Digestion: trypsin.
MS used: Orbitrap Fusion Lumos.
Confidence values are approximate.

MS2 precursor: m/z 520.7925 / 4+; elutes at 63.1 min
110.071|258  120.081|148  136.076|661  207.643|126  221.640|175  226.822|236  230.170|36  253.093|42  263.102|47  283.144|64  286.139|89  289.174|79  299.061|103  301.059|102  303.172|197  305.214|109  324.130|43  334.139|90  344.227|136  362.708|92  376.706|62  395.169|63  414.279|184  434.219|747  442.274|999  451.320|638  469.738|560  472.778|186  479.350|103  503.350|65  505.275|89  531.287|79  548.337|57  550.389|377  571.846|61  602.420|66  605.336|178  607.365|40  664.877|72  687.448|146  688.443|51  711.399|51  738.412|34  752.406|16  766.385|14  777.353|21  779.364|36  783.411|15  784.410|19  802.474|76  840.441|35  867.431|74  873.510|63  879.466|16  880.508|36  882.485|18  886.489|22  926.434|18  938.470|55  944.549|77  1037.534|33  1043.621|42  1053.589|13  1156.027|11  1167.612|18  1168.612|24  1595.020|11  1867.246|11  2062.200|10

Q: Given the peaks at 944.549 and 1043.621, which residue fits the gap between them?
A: The peaks are 99.072 apart, matching valine (V) with residue mass 99.068.

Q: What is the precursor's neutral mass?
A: With 1.00728 as the proton mass, (m/z − 1.00728) × 4 = 2079.141 Da.

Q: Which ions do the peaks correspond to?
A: 451.32: y1 +K[TMTpro], 550.39: y2 +V, 687.45: y3 +H, 344.23: y3(2+), 802.47: y4 +D, 873.51: y5 +A, 944.55: y6 +A, 472.78: y6(2+), 1043.62: y7 +V, 571.85: y8(2+) +V, 607.37: y9(2+) +A, 664.88: y10(2+) +D, 738.41: y11(2+) +F, 442.27: b1 +[TMTpro]-H, 221.64: b1(2+), 605.34: b2 +Y, 303.17: b2(2+), 752.41: b3 +F, 376.71: b3(2+), 867.43: b4 +D, 434.22: b4(2+), 938.47: b5 +A, 469.74: b5(2+), 1037.53: b6 +V, 414.28: a1, 253.09: int DH, 263.10: int FD, 286.14: int DAV, 324.13: int ADH, 334.14: int FDA, 395.17: int AADH, 110.07: imm. H, 120.08: imm. F, 136.08: imm. Y, 305.21: intact tag

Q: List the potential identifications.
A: [TMTpro]-HYFDAVVAADHVK[TMTpro] (confidence 99%)

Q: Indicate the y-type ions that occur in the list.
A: y1, y2, y3, y4, y5, y6, y7, y8, y9, y10 and y11.